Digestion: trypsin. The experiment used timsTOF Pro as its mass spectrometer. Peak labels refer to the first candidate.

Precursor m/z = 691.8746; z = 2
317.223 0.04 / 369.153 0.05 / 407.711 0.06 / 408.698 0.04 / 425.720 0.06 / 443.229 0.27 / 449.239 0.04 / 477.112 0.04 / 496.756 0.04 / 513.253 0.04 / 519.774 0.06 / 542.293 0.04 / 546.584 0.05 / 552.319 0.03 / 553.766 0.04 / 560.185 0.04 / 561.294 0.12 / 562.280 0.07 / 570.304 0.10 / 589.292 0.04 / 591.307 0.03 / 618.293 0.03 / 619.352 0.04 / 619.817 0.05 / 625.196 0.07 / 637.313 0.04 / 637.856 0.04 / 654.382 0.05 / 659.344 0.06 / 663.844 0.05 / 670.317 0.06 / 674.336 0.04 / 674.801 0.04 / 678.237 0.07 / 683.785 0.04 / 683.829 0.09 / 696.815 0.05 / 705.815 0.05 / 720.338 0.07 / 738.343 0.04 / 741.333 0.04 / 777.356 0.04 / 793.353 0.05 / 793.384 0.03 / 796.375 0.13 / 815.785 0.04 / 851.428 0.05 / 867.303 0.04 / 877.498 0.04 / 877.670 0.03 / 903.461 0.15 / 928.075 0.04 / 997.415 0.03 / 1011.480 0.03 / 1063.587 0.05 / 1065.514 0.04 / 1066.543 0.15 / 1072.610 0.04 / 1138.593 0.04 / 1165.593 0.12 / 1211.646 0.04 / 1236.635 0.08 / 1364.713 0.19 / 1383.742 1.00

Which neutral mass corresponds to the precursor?
By the relation M = (m/z − 1.00728) × 2, M is 1381.735 Da.

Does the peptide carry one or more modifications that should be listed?
No, none to report.

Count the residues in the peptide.
Residues: 12.

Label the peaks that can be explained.
317.223 → y3 +VAK
570.304 → y10++
618.293 → b5
903.461 → b8 +LTA
1066.543 → b9 +Y
1165.593 → b10 +V
1236.635 → b11 +A
561.294 → y10-H2O++
407.711 → b7-H2O++
443.229 → b8-H2O++
449.239 → LTAY internal

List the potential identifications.
RSSTWLTAYVAK (0.98)

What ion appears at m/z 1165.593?
The signal at m/z 1165.593 is annotated b10: the first 10 residues (RSSTWLTAYV), charge 1+.

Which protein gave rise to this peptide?
Anaphylatoxin-like domain-containing protein (A0A8C9ZMQ9, Sander lucioperca), residues 997 to 1008; number of other genes with the same peptide: 5.

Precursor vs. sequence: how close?
The computed m/z is 691.8750; the error is therefore -0.5 ppm.